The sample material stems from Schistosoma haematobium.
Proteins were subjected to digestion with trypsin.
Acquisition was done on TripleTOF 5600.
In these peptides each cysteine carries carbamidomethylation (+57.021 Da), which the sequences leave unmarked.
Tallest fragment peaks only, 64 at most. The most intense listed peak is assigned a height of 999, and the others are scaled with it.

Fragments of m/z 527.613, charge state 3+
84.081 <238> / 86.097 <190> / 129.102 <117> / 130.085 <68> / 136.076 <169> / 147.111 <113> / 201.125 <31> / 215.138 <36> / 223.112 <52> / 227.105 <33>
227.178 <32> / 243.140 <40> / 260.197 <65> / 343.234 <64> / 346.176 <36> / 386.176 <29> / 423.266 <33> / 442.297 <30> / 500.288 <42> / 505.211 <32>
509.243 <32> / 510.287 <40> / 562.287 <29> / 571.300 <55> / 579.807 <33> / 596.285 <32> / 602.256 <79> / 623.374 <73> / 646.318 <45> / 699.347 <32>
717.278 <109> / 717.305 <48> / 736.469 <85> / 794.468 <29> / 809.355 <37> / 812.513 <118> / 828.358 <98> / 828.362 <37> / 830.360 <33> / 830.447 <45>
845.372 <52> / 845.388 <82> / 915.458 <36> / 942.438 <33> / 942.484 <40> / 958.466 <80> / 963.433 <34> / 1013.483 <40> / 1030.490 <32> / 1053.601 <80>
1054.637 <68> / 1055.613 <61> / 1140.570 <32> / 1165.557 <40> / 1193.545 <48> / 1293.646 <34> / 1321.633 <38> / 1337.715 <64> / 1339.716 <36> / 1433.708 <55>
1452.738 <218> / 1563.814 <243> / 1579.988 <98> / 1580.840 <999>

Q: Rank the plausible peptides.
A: KDTDRNDIISYLK (confident, 99%)

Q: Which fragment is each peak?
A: 84.081 is immonium K-17; 86.097 is immonium L/I; 129.102 is y1-18; 130.085 is y1-17; 136.076 is immonium Y; 147.111 is y1; 227.105 is b2-17; 260.197 is y2; 386.176 is internal-DRN; 423.266 is y3; 510.287 is y4; 623.374 is y5; 736.469 is y6; 828.358 is b7-17; 845.372 is b7; 958.466 is b8; 1140.570 is b10-18; 1293.646 is a11; 1321.633 is b11; 1337.715 is y11; 1452.738 is y12; 1580.840 is p

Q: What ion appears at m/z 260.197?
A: The peak at m/z 260.197 is the ion y2, which here means the last 2 residues (LK), charge 1+.